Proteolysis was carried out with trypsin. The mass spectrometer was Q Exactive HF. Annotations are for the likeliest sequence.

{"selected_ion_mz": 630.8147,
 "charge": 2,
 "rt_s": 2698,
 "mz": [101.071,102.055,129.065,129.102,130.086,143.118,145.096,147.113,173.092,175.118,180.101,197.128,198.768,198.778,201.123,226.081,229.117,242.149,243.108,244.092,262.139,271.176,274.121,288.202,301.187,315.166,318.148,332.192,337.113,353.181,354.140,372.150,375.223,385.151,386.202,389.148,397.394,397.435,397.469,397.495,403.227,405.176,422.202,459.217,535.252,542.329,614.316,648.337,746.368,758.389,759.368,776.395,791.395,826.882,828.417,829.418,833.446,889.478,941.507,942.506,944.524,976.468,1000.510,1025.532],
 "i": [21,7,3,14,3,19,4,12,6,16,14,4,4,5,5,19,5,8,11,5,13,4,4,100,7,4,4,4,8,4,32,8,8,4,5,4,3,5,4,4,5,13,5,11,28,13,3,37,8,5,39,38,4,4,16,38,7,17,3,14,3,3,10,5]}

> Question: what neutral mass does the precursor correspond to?
Subtract 1.00728 from the m/z and multiply the result by 2: 1259.615 Da.

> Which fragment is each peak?
147.113 [y1+ +K], 262.139 [y2+ +D], 375.223 [y3+ +L], 535.252 [y4+ +C[+57.0215]], 648.337 [y5+ +L], 776.395 [y6+ +Q], 889.478 [y7+ +I], 244.092 [b2+ +EN], 372.150 [b3+ +Q], 129.102 [y1-H2O+], 130.086 [y1-NH3+], 758.389 [y6-H2O+], 759.368 [y6-NH3+], 1000.510 [y8-NH3+], 226.081 [b2-H2O+], 354.140 [b3-H2O+], 102.055 [a1+], 389.148 [int C[+57.0215]LD], 101.071 [imm(Q)]

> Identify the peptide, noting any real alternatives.
ENQIQLC[+57.0215]LDK (confident, 99%)